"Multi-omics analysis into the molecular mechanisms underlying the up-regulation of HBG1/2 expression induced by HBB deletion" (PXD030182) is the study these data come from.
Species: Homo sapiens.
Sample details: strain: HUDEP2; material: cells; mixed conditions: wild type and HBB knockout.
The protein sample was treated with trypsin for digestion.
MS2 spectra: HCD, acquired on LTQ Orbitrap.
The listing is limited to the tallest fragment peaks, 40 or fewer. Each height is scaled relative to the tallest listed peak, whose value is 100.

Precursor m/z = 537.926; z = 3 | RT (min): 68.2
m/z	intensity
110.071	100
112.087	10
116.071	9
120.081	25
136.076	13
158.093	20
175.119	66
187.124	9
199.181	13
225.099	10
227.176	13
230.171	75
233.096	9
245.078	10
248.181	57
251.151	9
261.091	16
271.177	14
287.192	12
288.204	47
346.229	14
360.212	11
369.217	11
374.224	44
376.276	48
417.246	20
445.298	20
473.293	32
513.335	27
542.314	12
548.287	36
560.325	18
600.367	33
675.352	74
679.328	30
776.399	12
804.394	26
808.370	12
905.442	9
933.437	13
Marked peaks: 175.119 = y1 +R; 288.204 = y2 +L; 417.246 = y3 +E; 548.287 = y4 +M; 679.328 = y5 +M; 808.370 = y6 +E; 287.192 = b1 +(tmt)-G; 374.224 = b2 +S; 473.293 = b3 +V; 560.325 = b4 +S; 675.352 = b5 +D; 804.394 = b6 +E; 933.437 = b7 +E; 158.093 = y1-NH3; 271.177 = y2-NH3; 542.314 = b4-H2O; 346.229 = a2; 445.298 = a3; 776.399 = a6; 905.442 = a7; 233.096 = int. EM-CO; 245.078 = int. DE; 261.091 = int. EM; 112.087 = imm. R-NH3; 230.171 = intact tag
Proposed peptides:
1) (tmt)-GSVSDEEMMELR (secure)
Mods: a TMT 6/10/11-plex tag on the N-terminus
Formula: C62[13C]4H111N16[15N]O25S2
Theoretical neutral mass: 1610.7483 Da
Share of listed intensity explained: 63%
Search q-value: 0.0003
Observed mass: 1610.756 Da
Order not fixed by the main ion series: none